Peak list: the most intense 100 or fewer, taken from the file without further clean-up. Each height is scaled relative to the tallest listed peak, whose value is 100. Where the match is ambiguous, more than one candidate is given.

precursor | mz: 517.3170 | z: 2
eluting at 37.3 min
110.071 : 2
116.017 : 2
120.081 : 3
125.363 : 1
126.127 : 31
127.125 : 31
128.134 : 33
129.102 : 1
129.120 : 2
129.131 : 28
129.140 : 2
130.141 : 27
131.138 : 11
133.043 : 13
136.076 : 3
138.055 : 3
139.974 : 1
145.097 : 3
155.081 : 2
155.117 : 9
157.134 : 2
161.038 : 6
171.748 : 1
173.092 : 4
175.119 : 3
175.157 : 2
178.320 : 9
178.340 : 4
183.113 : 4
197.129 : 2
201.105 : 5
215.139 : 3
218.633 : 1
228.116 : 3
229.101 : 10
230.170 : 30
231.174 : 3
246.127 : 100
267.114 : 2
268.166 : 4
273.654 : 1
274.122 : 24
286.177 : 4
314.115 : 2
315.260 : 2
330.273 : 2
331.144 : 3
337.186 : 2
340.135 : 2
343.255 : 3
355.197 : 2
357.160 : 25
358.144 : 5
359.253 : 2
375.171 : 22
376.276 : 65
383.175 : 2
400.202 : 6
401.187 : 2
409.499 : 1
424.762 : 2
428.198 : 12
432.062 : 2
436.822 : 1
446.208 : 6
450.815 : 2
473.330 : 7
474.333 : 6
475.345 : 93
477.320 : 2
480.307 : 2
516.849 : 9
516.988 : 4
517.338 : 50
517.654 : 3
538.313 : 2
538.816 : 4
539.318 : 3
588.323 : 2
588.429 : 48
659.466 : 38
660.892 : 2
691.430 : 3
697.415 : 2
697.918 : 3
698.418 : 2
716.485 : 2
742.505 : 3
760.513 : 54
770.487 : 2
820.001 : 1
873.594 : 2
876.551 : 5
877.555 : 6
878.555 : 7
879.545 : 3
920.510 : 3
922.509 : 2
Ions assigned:
376.276,y1+ +K[TMT6plex]
475.345,y2+ +V
588.429,y3+ +I
659.466,y4+ +A
760.513,y5+ +T
873.594,y6+ +L
274.122,b2+ +C[Carbamidomethyl]L
375.171,b3+ +T
446.208,b4+ +A
359.253,y1-NH3+
742.505,y5-H2O+
357.160,b3-H2O+
428.198,b4-H2O+
133.043,a1+
246.127,a2+
145.097,internal TA-CO
155.081,internal TA-H2O
173.092,internal TA
197.129,internal LT-H2O
215.139,internal LT
268.166,internal LTA-H2O
286.177,internal LTA
230.170,tag ion
126.127,reporter
127.125,reporter
128.134,reporter
129.131,reporter
129.140,reporter
130.141,reporter
131.138,reporter
231.174,tag ion 13C
First choice: C[Carbamidomethyl]LTAIVK[TMT6plex] - 99%
PTMs: carbamidomethylation on C1 and a TMT 6/10/11-plex tag on K7
Elemental formula: C43[13C]4H85N10[15N]O12S
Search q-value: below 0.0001
Precursor neutral mass: 1032.619 Da

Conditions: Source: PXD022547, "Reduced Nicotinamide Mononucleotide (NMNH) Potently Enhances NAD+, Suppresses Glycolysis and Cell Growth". Source species: Homo sapiens. The study tests whether reduced nicotinamide mononucleotide (NMNH) raises NAD+ and NADH more strongly than NMN and how it affects glycolysis, the TCA cycle and cell growth. Proteomics of human cultured cells treated with NMNH or control used TMT sixplex labelling, so each run holds a mix of conditions, apparently split into HPLC fractions. Experimental condition: material: cultured cells. Protein cleavage by trypsin. Precursors were fragmented using HCD; instrument: Orbitrap Fusion Lumos.